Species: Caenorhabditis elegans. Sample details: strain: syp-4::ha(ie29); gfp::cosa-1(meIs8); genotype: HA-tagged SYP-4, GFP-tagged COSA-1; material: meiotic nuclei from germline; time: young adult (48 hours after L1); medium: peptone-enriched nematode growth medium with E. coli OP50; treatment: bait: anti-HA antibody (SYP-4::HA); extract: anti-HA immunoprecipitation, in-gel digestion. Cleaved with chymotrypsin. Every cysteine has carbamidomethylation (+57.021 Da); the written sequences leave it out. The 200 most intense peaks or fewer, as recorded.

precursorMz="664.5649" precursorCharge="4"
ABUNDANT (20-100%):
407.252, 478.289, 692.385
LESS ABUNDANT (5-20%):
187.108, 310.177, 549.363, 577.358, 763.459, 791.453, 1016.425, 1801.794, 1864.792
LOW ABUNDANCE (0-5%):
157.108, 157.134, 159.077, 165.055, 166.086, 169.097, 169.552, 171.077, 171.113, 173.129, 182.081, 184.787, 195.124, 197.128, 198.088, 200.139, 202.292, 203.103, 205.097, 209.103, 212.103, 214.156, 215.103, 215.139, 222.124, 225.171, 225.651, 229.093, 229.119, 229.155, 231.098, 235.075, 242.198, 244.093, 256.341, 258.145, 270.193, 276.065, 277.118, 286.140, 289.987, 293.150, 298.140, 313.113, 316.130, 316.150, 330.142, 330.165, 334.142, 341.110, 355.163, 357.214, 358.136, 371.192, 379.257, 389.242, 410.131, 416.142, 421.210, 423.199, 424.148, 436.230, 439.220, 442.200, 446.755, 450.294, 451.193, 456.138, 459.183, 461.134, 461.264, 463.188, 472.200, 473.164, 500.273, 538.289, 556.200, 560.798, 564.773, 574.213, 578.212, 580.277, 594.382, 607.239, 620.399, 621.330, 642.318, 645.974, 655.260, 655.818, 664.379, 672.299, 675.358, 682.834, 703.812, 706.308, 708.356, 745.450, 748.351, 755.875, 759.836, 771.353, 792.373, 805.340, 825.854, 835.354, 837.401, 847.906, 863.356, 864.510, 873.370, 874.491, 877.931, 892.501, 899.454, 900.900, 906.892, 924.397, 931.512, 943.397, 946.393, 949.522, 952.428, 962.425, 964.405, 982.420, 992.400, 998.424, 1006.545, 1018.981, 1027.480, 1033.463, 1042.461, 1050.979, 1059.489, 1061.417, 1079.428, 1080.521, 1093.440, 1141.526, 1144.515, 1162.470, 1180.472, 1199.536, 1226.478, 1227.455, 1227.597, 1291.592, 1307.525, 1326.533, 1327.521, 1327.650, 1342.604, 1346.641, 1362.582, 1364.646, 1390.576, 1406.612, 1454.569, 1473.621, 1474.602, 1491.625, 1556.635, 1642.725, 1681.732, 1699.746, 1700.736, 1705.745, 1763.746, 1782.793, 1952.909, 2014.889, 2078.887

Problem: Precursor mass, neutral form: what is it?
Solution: Applying (m/z − 1.00728) × 4 yields 2654.230 Da.

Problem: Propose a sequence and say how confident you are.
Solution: RIHAVDVTGGNEDFKDESM[Oxidation]VEKY (99%)

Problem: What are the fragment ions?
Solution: 182.081 = y1, 310.177 = y2, 439.220 = y3, 538.289 = y4, 1016.425 = y8, 1144.515 = y9, 1291.592 = y10, 1406.612 = y11, 703.812 = y11++, 1763.746 = y15, 1864.792 = y16, 2078.887 = y18, 270.193 = b2, 407.252 = b3, 478.289 = b4, 577.358 = b5, 692.385 = b6, 791.453 = b7, 892.501 = b8, 446.755 = b8++, 949.522 = b9, 1006.545 = b10, 560.798 = b11++, 1364.646 = b13, 682.834 = b13++, 877.931 = b16++, 1059.489 = b19++, 293.150 = y2-NH3, 421.210 = y3-H2O, 621.330 = y5-CH4SO, 708.356 = y6-CH4SO, 837.401 = y7-CH4SO, 442.200 = y7-H2O++, 952.428 = y8-CH4SO, 998.424 = y8-H2O, 1080.521 = y9-CH4SO, 1227.597 = y10-CH4SO, 1642.725 = y14-CH4SO, 1699.746 = y15-CH4SO, 873.370 = y15-H2O++, 2014.889 = y18-CH4SO, 389.242 = b3-H2O, 195.124 = b3-H2O++, 461.264 = b4-NH3, 675.358 = b6-NH3, 874.491 = b8-H2O, 931.512 = b9-H2O, 1346.641 = b13-H2O, 1952.909 = b18-H2O, 1050.979 = b19-NH3++, 242.198 = a2, 379.257 = a3, 450.294 = a4, 549.363 = a5, 763.459 = a7, 864.510 = a8, 159.077 = internal TG, 171.113 = internal AV, 187.108 = internal VD-CO, 209.103 = internal HA, 215.103 = internal VD, 229.093 = internal GGN, 229.119 = internal VE, 235.075 = internal SM[Oxidation], 244.093 = internal NE, 258.145 = internal EK, 286.140 = internal AVD, 298.140 = internal DVT-H2O, 316.150 = internal DVT, 330.142 = internal TGGN, 334.142 = internal SM[Oxidation]V, 357.214 = internal VEK, 358.136 = internal GGNE, 416.142 = internal GNED, 423.199 = internal HAVD, 463.188 = internal ESM[Oxidation]V, 1700.736 = y15-CH4SO isotope

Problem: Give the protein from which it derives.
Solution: Tubulin-specific chaperone B (tbcb-1, Q20728), residues 78 to 100.

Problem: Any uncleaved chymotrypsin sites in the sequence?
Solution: The peptide has 1, after F14.

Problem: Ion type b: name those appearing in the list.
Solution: b2, b3, b4, b5, b6, b7, b8, b9, b10, b11, b13, b16 and b19.

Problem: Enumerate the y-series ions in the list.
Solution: y1, y2, y3, y4, y8, y9, y10, y11, y15, y16 and y18.